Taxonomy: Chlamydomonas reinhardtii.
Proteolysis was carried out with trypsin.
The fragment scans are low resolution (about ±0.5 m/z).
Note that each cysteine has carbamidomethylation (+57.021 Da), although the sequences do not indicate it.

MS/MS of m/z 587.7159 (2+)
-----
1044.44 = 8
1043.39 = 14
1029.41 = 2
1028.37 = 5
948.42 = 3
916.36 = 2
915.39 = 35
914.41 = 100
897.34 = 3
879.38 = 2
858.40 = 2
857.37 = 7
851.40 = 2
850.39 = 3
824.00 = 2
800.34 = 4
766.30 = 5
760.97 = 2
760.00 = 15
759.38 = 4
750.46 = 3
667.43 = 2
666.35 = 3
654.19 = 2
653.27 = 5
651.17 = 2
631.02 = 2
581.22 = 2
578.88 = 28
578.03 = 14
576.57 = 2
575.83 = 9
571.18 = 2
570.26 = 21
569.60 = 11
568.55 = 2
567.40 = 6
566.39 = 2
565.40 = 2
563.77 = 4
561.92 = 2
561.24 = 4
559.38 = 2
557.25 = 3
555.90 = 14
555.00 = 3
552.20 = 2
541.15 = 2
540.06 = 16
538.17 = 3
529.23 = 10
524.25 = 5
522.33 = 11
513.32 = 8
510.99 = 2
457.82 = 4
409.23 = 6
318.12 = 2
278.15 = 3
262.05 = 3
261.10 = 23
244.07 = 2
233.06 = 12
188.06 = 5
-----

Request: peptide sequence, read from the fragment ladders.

The neutral mass is 1173.417 Da for the 2+ precursor at m/z 587.7159.

y fragments, read from the C-terminus, starting with one water and one proton (19.018):
y2 278.15: +259.13 = possibly C(+57.02) + V, or K/Q + M
y3 409.23: +131.08 = M
y4 524.25: +115.02 = D
y5 653.27: +129.02 = E
y6 800.34: +147.07 = a gap consistent with F, or M(+15.99)
y7 857.37: +57.03 = G
y8 914.41: +57.04 = G
y9 1043.39: +128.98 = E
Remainder from the last y ion to MH+: 131.03 = M

Series: b; read from: N-terminus; start: a proton (1.007):
b2 261.10: +260.09 = possibly E + M, or F + L/I, or L/I + M(+15.99), or P + Y
b3 318.12: +57.02 = G
b 766.30: +448.18 = a gap of unknown composition
b 1028.37: +262.07 = possibly D + F, or D + M(+15.99), or M + M, or V + Y
Gap between the last b ion and the whole peptide (MH+, less water): 128.04 = K/Q

Given the precursor mass, the b ion at 1028.37 and the y ion at 278.15 break bonds that are 131.09 apart: M

Sequence with mass gaps: MEGG<gap 147.07>EDMM(K/Q).

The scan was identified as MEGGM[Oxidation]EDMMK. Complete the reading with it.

147.07: M[Oxidation], 147.035 by calculation
Its calculated mass is 1173.417 Da, and the precursor gives 1173.417.

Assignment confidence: very strong
Peak annotations:
ion	m/z
a2	233.06
b2	261.10
y2	278.15
b3	318.12
y3	409.23
y8²⁺	457.82
y9-H2O²⁺	513.32
y9²⁺ or b5	522.33
y4	524.25
prec-H2O²⁺	578.88
y5	653.27
y5 M+1	654.19
b7	766.30
y6	800.34
y7	857.37
y7 M+1	858.40
b8-H2O	879.38
y8	914.41
y8 M+1	915.39
b9	1028.37
b9 M+1	1029.41
y9	1043.39
y9 M+1	1044.44